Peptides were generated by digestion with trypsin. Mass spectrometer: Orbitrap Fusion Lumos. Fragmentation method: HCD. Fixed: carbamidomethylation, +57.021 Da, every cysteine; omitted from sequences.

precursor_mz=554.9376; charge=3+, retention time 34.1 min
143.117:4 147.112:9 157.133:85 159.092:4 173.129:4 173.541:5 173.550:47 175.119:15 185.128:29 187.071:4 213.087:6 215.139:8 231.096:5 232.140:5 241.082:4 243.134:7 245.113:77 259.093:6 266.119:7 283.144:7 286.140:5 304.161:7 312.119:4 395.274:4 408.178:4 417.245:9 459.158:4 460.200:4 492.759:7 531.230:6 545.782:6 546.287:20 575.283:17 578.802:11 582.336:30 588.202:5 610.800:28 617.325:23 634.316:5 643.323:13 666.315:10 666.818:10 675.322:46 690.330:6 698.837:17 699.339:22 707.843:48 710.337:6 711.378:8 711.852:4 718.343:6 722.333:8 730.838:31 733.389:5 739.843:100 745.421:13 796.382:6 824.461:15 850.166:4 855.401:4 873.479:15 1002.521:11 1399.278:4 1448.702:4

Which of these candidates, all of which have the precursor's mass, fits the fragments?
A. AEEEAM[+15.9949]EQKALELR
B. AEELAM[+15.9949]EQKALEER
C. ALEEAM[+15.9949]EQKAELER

Result: C, ALEEAM[+15.9949]EQKAELER.

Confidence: very high, 99%
Fragment annotation: y1 +R (175.119), y2 +E (304.161), y3 +L (417.245), y4 +E (546.287), y5 +A (617.325), y6 +K (745.421), y7 +Q (873.479), y8 +E (1002.521), y9++ +M[+15.9949] (575.283), y10++ +A (610.800), y11++ +E (675.322), y12++ +E (739.843), y13++ +L (796.382), b2 +AL (185.128), y8-H2O++ (492.759), y10-CH4SO++ (578.802), y11-CH4SO++ (643.323), y11-H2O++ (666.315), y12-CH4SO++ (707.843), y12-H2O++ (730.838), a2 (157.133), LE-CO internal (215.139), EE-CO internal (231.096), EE-H2O internal (241.082), LE internal (243.134), EE internal (259.093), y11-H2O++ isotope (666.818)